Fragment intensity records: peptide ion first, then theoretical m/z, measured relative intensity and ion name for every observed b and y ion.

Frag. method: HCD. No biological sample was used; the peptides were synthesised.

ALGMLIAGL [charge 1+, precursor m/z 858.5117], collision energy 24
242.150 30 b3
260.160 20 y3
373.190 230 b4
373.245 100 y4
486.274 919 b5
599.359 999 b6
617.369 30 y6
670.396 859 b7
674.391 120 y7
727.417 500 b8

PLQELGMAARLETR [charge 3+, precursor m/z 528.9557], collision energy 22
211.144 182 b2
339.203 91 b3
502.769 182 y9(2+)
559.311 91 y10(2+)
623.832 272 y11(2+)
687.862 999 y12(2+)
744.404 272 y13(2+)

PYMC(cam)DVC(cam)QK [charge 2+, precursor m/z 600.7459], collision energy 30
147.113 130 y1
261.123 589 b2
275.171 70 y2
392.164 90 b3
405.168 20 y6(2+)
435.202 330 y3
470.688 10 y7(2+)
534.270 220 y4
552.195 80 b4
649.297 150 y5
667.221 140 b5
766.290 40 b6
809.328 519 y6
940.369 999 y7
1103.432 490 y8

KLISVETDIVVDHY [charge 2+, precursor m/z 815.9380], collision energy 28
182.081 999 y1
242.186 375 b2
319.140 875 y2
355.270 500 b3
434.167 375 y3
442.302 250 b4
533.235 500 y4
541.371 375 b5
632.304 250 y5
725.401 875 b13(2+)
751.891 250 y13(2+)
860.415 250 y7
886.488 125 b8
961.463 250 y8
999.572 250 b9
1090.505 500 y9
1098.641 250 b10
1189.573 375 y10
1197.709 250 b11
1276.606 500 y11
1312.736 375 b12
1389.690 250 y12

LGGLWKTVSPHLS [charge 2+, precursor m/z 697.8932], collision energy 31
110.071 300 imm. H
228.134 340 b3
341.218 150 b4
356.193 230 y3
453.246 350 y4
520.300 200 b10(2+)
527.298 240 b5
540.278 140 y5
588.830 999 b11(2+)
641.351 160 y12(2+)
645.372 240 b12(2+)
740.394 250 y7
855.509 120 b8
868.489 250 y8
942.541 380 b9
1039.594 130 b10
1054.568 220 y9
1176.652 140 b11

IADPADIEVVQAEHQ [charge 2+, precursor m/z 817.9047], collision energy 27
147.076 40 y1
185.128 210 b2
300.155 410 b3
397.208 250 b4
413.178 120 y3
468.245 110 b5
484.215 280 y4
583.272 240 b6
584.286 40 y10(2+)
612.274 300 y5
668.331 999 y12(2+)
696.356 180 b7
711.342 470 y6
725.844 160 y13(2+)
810.410 320 y7
825.399 80 b8
924.467 60 b9
939.453 569 y8
1023.536 30 b10
1052.537 280 y9
1167.564 280 y10
1238.601 120 y11
1335.654 270 y12
1450.681 90 y13
1521.718 30 y14